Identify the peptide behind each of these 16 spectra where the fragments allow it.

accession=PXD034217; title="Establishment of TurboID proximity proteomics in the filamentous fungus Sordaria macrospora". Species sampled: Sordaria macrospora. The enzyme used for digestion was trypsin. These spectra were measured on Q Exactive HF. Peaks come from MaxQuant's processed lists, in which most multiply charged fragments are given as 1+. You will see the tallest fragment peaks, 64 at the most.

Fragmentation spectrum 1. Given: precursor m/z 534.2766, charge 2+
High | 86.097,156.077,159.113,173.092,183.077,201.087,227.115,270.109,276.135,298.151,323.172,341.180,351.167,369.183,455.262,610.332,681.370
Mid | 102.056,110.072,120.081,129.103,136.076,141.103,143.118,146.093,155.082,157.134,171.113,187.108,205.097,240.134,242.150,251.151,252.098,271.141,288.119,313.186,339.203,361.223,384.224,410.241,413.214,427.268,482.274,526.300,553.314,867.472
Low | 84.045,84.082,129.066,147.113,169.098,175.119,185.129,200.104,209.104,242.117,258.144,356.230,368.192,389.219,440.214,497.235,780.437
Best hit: EASVAGAIAAAH
Assignment confidence: 99%
Lower-ranked matches: none in contention
Fragment ions: 84.045 Imm-E-H2O; 86.097 Imm-L/I; 102.056 a1; 110.072 Imm-H; 129.066 int AG; 143.118 int VA-CO; 156.077 y1; 157.134 int AI-CO; 159.113 int SV-CO; 169.098 int SV-H2O; 171.113 int VA; 173.092 a2; 183.077 b2-H2O; 185.129 int AI; 187.108 int SV; 200.104 int AGA; 201.087 b2; 209.104 y2-H2O; 227.115 y2; 240.134 int ASV-H2O; 242.150 int GAI; 258.144 int ASV; 270.109 b3-H2O; 288.119 b3; 298.151 y3; 313.186 int AGAI; 440.214 b5-H2O; 482.274 y5; 497.235 b6-H2O; 553.314 y6; 610.332 y7; 681.370 y8; 780.437 y9; 867.472 y10

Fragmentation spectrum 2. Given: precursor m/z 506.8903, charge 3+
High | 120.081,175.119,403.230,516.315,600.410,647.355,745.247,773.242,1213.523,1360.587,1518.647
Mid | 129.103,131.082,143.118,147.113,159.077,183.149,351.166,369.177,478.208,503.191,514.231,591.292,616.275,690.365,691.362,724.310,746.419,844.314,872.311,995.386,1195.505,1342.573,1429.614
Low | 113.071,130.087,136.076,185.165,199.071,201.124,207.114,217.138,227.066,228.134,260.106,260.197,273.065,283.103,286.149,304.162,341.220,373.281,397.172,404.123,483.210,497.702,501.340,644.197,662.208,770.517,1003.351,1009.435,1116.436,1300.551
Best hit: ASFGEGGEVMLVER plus a calcium ion in place of two protons (+37.947 Da), site not determined
Assignment confidence: 90%
Lower-ranked matches: none in contention
Fragment ions: 120.081 Imm-F; 131.082 a2; 159.077 b2; 175.119 y1; 286.149 y2-H2O; 304.162 y2; 403.230 y3; 483.210 y13(3+); 514.231 y9(2+); 516.315 y4; 647.355 y5; 724.310 y13(2+); 745.247 a8; 746.419 y6; 773.242 b8; 844.314 a9; 872.311 b9; 1003.351 b10; 1116.436 b11; 1195.505 y11-H2O; 1213.523 y11; 1342.573 y12-H2O; 1360.587 y12; 1429.614 y13-H2O

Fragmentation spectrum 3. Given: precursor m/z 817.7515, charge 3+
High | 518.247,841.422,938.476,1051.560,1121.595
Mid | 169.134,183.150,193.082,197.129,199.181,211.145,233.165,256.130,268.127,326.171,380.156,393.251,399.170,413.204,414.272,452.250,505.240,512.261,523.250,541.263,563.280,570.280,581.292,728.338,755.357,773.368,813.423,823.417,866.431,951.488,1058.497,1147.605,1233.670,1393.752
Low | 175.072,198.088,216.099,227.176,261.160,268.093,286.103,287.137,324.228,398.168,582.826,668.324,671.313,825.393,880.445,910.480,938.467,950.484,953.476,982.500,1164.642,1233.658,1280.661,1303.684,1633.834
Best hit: LGHSEFGLPILSAAPSTPGTPVESS
Assignment confidence: 90%
Lower-ranked matches: none in contention
Fragment ions: 169.134 int PV-CO; 175.072 y2-H2O; 183.150 int LP-CO; 193.082 y2; 197.129 int PV; 199.181 int IL-CO; 211.145 int LP; 227.176 int IL; 256.130 int APS; 324.228 int LPI; 326.171 int PVE; 413.204 int PVES; 452.250 int PGTPV; 518.247 y5; 541.263 int PSTPGT; 581.292 int PGTPVE; 582.826 b11(2+); 671.313 b6; 728.338 b7; 755.357 y8-H2O; 773.368 y8; 813.423 a8; 823.417 b8-H2O; 841.422 b8; 910.480 a9; 938.476 b9; 1051.560 b10; 1058.497 y11; 1164.642 b11; 1233.658 b12-H2O; 1393.752 b14

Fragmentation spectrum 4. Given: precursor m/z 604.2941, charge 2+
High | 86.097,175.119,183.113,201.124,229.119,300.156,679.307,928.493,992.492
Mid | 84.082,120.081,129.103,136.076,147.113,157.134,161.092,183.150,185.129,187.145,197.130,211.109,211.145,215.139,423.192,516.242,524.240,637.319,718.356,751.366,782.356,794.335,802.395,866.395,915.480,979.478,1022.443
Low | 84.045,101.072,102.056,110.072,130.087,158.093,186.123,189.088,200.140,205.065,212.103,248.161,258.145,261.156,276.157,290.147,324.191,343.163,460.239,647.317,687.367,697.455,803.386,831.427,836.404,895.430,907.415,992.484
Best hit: LADIDYPEDR with an M+1 precursor
Assignment confidence: 90%
Lower-ranked matches: none in contention
Fragment ions: 84.045 Imm-E-H2O; 86.097 Imm-L/I; 102.056 Imm-E; 136.076 Imm-Y; 157.134 a2; 158.093 y1-NH3; 175.119 y1; 185.129 b2; 290.147 y2; 300.156 b3; 516.242 y4; 679.307 y5; 794.335 y6; 907.415 y7; 1022.443 y8

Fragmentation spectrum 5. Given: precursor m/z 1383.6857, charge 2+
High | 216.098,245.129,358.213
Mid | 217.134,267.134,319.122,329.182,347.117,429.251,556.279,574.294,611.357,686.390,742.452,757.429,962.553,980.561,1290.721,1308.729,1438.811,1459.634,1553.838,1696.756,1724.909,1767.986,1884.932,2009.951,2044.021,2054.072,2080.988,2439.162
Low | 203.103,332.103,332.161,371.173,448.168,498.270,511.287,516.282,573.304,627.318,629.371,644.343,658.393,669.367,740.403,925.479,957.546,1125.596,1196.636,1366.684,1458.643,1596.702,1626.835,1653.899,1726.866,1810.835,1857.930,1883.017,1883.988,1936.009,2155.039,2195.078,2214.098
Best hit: TNIPFLASLLTHPTFIDGNC[+57.0215]WTTF
Assignment confidence: 90%
Lower-ranked matches: none in contention
Fragment ions: 216.098 b2; 267.134 y2; 329.182 b3; 332.103 int GNC[+57.0215]; 358.213 int IPF; 429.251 int PFLA; 448.168 int C[+57.0215]WT; 516.282 int PFLAS; 556.279 b5-NH3; 573.304 b5; 574.294 int PTFID; 629.371 int PFLASL; 658.393 a6; 669.367 b6-NH3; 686.390 b6; 740.403 b7-NH3; 757.429 b7; 957.546 b9; 1290.721 b12-H2O; 1308.729 b12; 1458.643 y12; 1653.899 b15; 1696.756 y14; 2009.951 y17; 2080.988 y18; 2195.078 b20-H2O

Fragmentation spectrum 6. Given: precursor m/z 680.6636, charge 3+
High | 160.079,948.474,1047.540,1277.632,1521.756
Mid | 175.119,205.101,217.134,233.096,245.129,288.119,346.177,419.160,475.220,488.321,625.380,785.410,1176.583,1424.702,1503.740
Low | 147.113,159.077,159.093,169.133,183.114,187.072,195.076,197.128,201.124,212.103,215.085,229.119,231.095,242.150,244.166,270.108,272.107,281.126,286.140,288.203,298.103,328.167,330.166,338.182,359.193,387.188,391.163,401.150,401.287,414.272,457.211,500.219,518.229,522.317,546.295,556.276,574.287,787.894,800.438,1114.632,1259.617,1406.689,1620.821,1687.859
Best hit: MTGEVPFTEVYC[+57.0215]HSLIR with an M+1 precursor
Assignment confidence: 99%
Lower-ranked matches: none in contention
Fragment ions: 159.077 int TG; 169.133 int VP-CO; 175.119 y1; 183.114 int SL-H2O; 187.072 int GE; 197.128 int VP; 201.124 int SL; 205.101 a2; 215.085 b2-H2O; 217.134 int PF-CO; 229.119 int EV; 233.096 b2; 245.129 int PF; 270.108 int TGE-H2O; 272.107 b3-H2O; 286.140 int GEV; 288.119 int TGE; 288.203 y2; 328.167 int PFT-H2O; 330.166 int TEV; 338.182 int HSL; 346.177 int PFT; 387.188 int TGEV; 391.163 a4; 401.150 b4-H2O; 401.287 y3; 419.160 b4; 475.220 int PFTE; 488.321 y4; 500.219 b5-H2O; 518.229 b5; 574.287 int PFTEV; 625.380 y5; 785.410 y6; 948.474 y7; 1047.540 y8; 1176.583 y9; 1259.617 y10-H2O; 1277.632 y10; 1406.689 y11-H2O; 1424.702 y11; 1503.740 y12-H2O; 1521.756 y12; 1620.821 y13

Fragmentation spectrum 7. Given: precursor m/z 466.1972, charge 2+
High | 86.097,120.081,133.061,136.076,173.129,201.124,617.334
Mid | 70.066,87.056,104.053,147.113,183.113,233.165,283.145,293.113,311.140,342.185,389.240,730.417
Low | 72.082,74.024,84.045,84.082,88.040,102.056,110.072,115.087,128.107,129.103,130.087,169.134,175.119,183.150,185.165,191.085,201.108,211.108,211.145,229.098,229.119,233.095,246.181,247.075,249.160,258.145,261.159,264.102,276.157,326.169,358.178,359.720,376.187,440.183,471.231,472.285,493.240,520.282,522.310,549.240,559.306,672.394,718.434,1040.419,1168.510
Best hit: EVFYEMN
Assignment confidence: 80%
Lower-ranked matches: other [20%]
Fragment ions: 72.082 Imm-V; 84.045 Imm-E-H2O; 87.056 Imm-N; 102.056 a1; 104.053 Imm-M; 120.081 Imm-F; 133.061 y1; 136.076 Imm-Y; 201.124 a2; 211.108 b2-H2O; 229.119 b2; 247.075 y2-NH3; 264.102 y2; 358.178 b3-H2O; 376.187 b3; 440.183 int FYE

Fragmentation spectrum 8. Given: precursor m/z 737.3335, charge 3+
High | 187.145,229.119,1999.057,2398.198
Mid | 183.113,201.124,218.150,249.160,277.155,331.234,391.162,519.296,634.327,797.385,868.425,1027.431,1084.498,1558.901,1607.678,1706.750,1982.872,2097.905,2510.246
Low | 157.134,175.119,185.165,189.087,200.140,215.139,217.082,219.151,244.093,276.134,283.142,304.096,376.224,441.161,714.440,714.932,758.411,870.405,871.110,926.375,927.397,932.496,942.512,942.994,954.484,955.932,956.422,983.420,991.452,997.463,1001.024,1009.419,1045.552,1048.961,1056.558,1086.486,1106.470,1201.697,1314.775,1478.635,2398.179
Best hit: IDAGFVEGDTVSEAYDGMIAK and a sodium ion in place of a proton (+21.982 Da), position not fixed by the fragments
Assignment confidence: 90%
Lower-ranked matches: none in contention
Fragment ions: 200.140 y2-H2O; 201.124 a2; 218.150 y2; 229.119 b2; 244.093 int DAG; 276.134 int AGF; 304.096 int DGM; 331.234 y3; 391.162 int DAGF; 519.296 y5; 634.327 y6; 797.385 y7; 868.425 y8; 926.375 b9; 927.397 y17(2+); 955.932 y18(2+); 991.452 y19(2+); 997.463 y9; 1009.419 b10-H2O; 1027.431 b10; 1048.961 y20(2+); 1084.498 y10; 1478.635 y14; 1607.678 y15; 1706.750 y16

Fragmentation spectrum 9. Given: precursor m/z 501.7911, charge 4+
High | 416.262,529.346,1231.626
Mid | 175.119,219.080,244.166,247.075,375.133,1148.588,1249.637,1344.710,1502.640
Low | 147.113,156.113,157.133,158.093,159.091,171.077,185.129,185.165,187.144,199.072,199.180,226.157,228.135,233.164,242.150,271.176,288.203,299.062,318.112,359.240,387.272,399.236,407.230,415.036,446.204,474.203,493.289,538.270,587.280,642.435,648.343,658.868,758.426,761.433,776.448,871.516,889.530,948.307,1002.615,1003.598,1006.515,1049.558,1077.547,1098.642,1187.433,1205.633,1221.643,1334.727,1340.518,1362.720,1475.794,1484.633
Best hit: DMAGVLKPH[+57.0215]AATLLIGAIR
Assignment confidence: 45%
Lower-ranked matches: DMAGVLK[+57.0215]PHAATLLIGAIR [30%]; other [25%]
Fragment ions, taking the likeliest candidate: 157.133 int AI-CO; 158.093 y1-NH3; 175.119 y1; 185.129 int AI; 219.080 a2; 226.157 int KP; 228.135 int AGV; 242.150 int IGA; 247.075 b2; 271.176 y2-NH3; 288.203 y2; 318.112 b3; 359.240 y3; 375.133 b4; 399.236 y4-NH3; 416.262 y4; 446.204 a5; 474.203 b5; 529.346 y5; 642.435 y6; 648.343 int PH[+57.0215]AATL; 1006.515 b9; 1049.558 a10; 1077.547 b10; 1148.588 b11; 1221.643 a12; 1231.626 b12-H2O; 1249.637 b12; 1334.727 a13; 1344.710 b13-H2O; 1362.720 b13; 1475.794 b14

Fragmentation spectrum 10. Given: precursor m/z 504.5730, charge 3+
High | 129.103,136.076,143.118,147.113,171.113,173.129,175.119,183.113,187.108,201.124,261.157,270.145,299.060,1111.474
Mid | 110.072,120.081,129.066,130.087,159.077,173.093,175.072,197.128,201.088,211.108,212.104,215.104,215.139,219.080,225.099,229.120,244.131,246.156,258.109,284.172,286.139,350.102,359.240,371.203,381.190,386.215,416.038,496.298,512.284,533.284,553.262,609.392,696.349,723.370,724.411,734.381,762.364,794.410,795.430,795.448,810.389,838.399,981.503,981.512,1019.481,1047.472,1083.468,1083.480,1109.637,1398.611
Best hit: unidentified

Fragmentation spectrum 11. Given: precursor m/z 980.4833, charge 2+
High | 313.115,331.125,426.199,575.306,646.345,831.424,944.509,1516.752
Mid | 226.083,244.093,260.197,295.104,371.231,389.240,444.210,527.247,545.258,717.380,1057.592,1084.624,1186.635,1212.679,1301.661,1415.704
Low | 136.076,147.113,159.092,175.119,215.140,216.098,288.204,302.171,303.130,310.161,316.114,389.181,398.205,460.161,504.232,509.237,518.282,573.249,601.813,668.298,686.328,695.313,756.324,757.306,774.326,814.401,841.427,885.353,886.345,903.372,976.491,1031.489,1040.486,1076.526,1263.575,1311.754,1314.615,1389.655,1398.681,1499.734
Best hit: [+27.9949]-SQSLTNDELLNAAGEELK
Assignment confidence: 80%
Lower-ranked matches: S[+27.9949]QSLTNDELLNAAGEELK [10%]
Fragment ions, taking the likeliest candidate: 147.113 y1; 215.140 int LT; 216.098 a2; 226.083 b2-H2O; 244.093 b2; 260.197 y2; 302.171 int SLT; 303.130 a3; 313.115 b3-H2O; 316.114 int GEE; 331.125 b3; 371.231 y3-H2O; 389.240 y3; 426.199 b4-H2O; 444.210 b4; 518.282 y4; 527.247 b5-H2O; 545.258 b5; 575.306 y5; 646.345 y6; 717.380 y7; 756.324 b7-H2O; 757.306 b7-NH3; 774.326 b7; 814.401 y8-NH3; 831.424 y8; 885.353 b8-H2O; 886.345 b8-NH3; 903.372 b8; 944.509 y9; 1057.592 y10; 1186.635 y11; 1301.661 y12; 1314.615 b12; 1398.681 y13-NH3; 1415.704 y13; 1499.734 y14-NH3; 1516.752 y14

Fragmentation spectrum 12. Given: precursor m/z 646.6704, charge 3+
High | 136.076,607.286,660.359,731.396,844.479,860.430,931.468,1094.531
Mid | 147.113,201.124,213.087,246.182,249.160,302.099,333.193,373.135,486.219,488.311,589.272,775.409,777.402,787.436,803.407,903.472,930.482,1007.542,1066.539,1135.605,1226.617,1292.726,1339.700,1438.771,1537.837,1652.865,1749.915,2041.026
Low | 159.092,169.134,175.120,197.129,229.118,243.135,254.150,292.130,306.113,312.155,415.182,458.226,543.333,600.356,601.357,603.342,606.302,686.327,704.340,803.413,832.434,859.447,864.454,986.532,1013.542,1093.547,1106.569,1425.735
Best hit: RGQ[+0.9840]YTPVGAYLAGDEIVK
Assignment confidence: 90%
Lower-ranked matches: none in contention
Fragment ions: 136.076 Imm-Y; 147.113 y1; 169.134 int PV-CO; 197.129 int PV; 243.135 int EI; 246.182 y2; 254.150 int PVG; 292.130 int GAY; 302.099 int GDE; 373.135 int AGDE; 415.182 int GDEI; 488.311 y4; 589.272 b5-H2O; 603.342 y5; 607.286 b5; 660.359 y6; 686.327 b6-H2O; 704.340 b6; 731.396 y7; 775.409 a7; 803.407 b7; 832.434 a8; 844.479 y8; 860.430 b8; 903.472 a9; 931.468 b9; 1007.542 y9; 1066.539 a10; 1094.531 b10; 1135.605 y11

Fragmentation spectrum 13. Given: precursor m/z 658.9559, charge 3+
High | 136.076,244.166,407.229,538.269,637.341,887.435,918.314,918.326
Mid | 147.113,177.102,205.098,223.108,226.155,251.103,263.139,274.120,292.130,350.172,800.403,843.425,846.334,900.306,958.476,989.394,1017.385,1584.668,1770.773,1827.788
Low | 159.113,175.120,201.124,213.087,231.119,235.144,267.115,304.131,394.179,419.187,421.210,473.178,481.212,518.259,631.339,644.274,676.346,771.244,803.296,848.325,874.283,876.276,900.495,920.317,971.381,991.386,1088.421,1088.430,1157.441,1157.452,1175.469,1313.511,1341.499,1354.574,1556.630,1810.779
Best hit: FGSVTEC[+57.0215]DVASYVMYPK, carrying a sodium ion in place of a proton (+21.982 Da) at an undetermined site
Assignment confidence: 90%
Lower-ranked matches: none in contention
Fragment ions: 136.076 Imm-Y; 147.113 y1; 177.102 a2; 201.124 int VT; 205.098 b2; 223.108 int SY-CO; 226.155 y2-H2O; 231.119 int VM; 235.144 int YV-CO; 244.166 y2; 251.103 int SY; 263.139 int YV; 274.120 b3-H2O; 292.130 b3; 350.172 int SYV; 394.179 int YVM; 407.229 y3; 421.210 int VASY; 481.212 int SYVM; 538.269 y4; 637.341 y5; 800.403 y6; 887.435 y7; 918.326 b8; 958.476 y8; 1088.430 b10; 1157.452 b11-H2O; 1175.469 b11; 1354.574 y11; 1584.668 y13; 1770.773 y15; 1827.788 y16

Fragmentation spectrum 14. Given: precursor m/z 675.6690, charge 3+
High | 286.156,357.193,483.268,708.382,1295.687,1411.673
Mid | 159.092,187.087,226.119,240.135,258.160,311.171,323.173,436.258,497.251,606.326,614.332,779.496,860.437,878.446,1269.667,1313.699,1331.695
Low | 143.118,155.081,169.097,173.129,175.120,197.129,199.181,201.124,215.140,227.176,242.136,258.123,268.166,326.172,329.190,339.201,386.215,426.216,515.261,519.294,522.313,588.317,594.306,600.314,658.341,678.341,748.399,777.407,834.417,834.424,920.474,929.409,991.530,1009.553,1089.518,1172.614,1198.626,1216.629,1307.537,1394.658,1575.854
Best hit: VWAVSAPPQLTS[+79.9663]PQPGPGR
Assignment confidence: 95%
Lower-ranked matches: none in contention
Fragment ions: 155.081 int PG; 159.092 Imm-W; 169.097 int AP; 175.120 y1; 197.129 int LT-H2O; 215.140 int LT; 226.119 int PQ; 242.136 y5(2+); 258.123 int WA; 258.160 a2; 286.156 b2; 323.173 int PPQ; 329.190 y3; 339.201 int PQL; 357.193 b3; 386.215 y4; 436.258 int PPQL; 483.268 y5; 594.306 y6-NH3; 614.332 b6; 708.382 y7; 777.407 y8-H3PO4; 878.446 y9-H3PO4; 991.530 y10-H3PO4; 1089.518 y10; 1313.699 y13-H3PO4; 1394.658 y13-NH3; 1411.673 y13

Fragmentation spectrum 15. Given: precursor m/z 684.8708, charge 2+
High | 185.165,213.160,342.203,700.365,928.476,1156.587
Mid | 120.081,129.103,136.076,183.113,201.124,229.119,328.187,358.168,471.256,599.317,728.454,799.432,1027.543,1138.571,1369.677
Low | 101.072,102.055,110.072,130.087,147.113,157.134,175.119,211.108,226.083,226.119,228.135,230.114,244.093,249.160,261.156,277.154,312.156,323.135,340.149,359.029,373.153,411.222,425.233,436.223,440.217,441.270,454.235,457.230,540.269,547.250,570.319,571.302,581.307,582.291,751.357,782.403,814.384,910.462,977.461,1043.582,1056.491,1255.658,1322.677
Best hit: IVEVEVTQLN[-17.0265]NK
Assignment confidence: 65%
Lower-ranked matches: IVEVEVTQLNN[-17.0265]K [10%]; other [25%]
Fragment ions, taking the likeliest candidate: 101.072 Imm-Q; 102.055 Imm-E; 129.103 y1-H2O; 130.087 y1-NH3; 147.113 y1; 183.113 int LN[-17.0265]-CO; 185.165 a2; 201.124 int VT; 211.108 int LN[-17.0265]; 213.160 b2; 229.119 int VE; 230.114 int TQ; 261.156 y2; 328.187 int VEV; 342.203 b3; 440.217 int TQLN[-17.0265]; 441.270 b4; 454.235 y4-NH3; 457.230 int VEVE; 471.256 y4; 570.319 b5; 582.291 y5-NH3; 599.317 y5; 700.365 y6; 782.403 y7-NH3; 799.432 y7; 910.462 y8-H2O; 928.476 y8; 1027.543 y9; 1138.571 y10-H2O; 1156.587 y10; 1255.658 y11

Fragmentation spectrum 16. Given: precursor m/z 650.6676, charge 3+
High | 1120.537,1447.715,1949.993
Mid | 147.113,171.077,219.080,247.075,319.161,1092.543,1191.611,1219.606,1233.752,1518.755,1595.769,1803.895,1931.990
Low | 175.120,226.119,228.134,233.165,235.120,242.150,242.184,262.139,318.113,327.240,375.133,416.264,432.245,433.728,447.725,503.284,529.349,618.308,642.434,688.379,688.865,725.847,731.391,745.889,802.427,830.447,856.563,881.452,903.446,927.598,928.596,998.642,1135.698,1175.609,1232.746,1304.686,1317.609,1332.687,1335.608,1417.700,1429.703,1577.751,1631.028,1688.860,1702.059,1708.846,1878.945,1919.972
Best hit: AGLIFIGPSPEVIDALGDK, carrying a calcium ion in place of two protons (+37.947 Da) at an undetermined site
Assignment confidence: 90%
Lower-ranked matches: none in contention
Fragment ions: 147.113 y1; 242.150 b3; 262.139 y2; 319.161 y3; 432.245 y4; 503.284 y5; 618.308 y6; 731.391 y7; 1092.543 a11; 1120.537 b11; 1191.611 a12; 1219.606 b12; 1304.686 a13; 1317.609 y13-H2O; 1332.687 b13; 1335.608 y13; 1429.703 b14-H2O; 1447.715 b14; 1518.755 b15; 1577.751 y15-H2O; 1595.769 y15; 1688.860 b17; 1708.846 y16; 1803.895 b18; 1878.945 y18; 1949.993 precursor